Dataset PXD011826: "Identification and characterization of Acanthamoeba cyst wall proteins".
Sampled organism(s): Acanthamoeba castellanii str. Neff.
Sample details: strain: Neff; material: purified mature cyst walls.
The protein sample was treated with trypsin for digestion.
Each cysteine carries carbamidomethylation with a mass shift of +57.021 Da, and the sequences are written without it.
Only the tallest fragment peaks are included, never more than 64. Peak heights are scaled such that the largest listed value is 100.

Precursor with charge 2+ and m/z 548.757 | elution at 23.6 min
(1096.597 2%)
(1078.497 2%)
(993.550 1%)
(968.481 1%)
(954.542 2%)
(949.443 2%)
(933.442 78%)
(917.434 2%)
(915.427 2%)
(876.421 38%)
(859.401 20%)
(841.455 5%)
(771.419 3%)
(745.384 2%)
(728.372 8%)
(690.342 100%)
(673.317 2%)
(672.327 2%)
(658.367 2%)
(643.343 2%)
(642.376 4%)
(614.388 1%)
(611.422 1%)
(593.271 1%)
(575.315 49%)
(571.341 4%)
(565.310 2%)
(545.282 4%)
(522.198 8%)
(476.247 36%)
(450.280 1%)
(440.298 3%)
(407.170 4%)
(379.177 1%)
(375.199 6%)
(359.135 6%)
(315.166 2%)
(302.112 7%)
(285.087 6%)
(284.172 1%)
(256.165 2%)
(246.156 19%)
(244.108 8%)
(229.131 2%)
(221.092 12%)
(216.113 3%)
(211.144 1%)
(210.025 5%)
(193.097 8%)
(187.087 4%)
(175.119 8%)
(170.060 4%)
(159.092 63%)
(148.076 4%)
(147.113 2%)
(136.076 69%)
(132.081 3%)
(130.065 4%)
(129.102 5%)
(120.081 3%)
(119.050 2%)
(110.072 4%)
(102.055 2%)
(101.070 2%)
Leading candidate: YGWDVTEAR 0.99
Molecular formula: C49H69N13O16 | Calculated mass: 1095.4985 Da | Share of listed intensity explained: 84% | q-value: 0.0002 | Protein's organism: Acanthamoeba castellanii | Stretches of unproven order: none
Annotated peaks:
ion	m/z
imm. E	102.055
imm. Y	136.076
imm. W	159.092
y1	175.119
a2	193.097
internal-GW-CO	216.113
b2	221.092
y2-NH3	229.131
internal-GW	244.108
y2	246.156
internal-WD	302.112
internal-GWD	359.135
y3	375.199
a3	379.177
b3	407.170
y4	476.247
b4	522.198
y5	575.315
y6-H2O	672.327
y6-NH3	673.317
y6	690.342
y7-NH3	859.401
y7	876.421
y8-H2O	915.427
y8	933.442